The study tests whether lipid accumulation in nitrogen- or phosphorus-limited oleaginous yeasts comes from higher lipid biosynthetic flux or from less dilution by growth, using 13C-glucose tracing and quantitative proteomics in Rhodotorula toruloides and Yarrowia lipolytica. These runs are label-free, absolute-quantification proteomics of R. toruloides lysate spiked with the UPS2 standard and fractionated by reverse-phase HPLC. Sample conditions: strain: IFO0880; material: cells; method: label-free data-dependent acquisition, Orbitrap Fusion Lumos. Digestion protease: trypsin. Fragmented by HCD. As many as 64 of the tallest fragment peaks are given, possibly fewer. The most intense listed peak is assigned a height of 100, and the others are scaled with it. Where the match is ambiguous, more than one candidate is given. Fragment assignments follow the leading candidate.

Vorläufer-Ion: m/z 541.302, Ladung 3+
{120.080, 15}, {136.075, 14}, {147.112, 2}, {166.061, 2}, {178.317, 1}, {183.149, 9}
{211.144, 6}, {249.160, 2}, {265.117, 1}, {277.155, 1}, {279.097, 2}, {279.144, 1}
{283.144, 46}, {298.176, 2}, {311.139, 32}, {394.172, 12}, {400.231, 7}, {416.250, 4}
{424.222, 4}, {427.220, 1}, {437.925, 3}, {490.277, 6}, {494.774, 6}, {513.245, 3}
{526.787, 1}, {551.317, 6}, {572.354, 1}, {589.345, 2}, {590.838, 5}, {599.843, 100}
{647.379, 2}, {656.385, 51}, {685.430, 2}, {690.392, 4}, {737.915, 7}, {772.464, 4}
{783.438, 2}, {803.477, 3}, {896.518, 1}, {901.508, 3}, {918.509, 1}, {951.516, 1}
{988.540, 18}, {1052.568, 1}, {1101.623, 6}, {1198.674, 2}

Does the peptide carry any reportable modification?
Nope.

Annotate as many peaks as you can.
147.112 -> y1, 416.250 -> y4, 572.354 -> y5, 685.430 -> y6, 772.464 -> y7, 901.508 -> y8, 988.540 -> y9, 494.774 -> y9²⁺, 1101.623 -> y10, 551.317 -> y10²⁺, 1198.674 -> y11, 599.843 -> y11²⁺, 400.231 -> y11³⁺, 656.385 -> y12²⁺, 437.925 -> y12³⁺, 737.915 -> y13²⁺, 311.139 -> b2, 424.222 -> b3, 590.838 -> y11-H2O²⁺, 647.379 -> y12-H2O²⁺, 283.144 -> a2, 183.149 -> internal-LP-CO, 211.144 -> internal-LP, 249.160 -> internal-YL-CO, 277.155 -> internal-YL, 298.176 -> internal-PLS, 427.220 -> internal-PLSE, 120.080 -> Imm-F, 136.075 -> Imm-Y

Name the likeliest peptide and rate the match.
FYLPLSESLRPATK - 0.99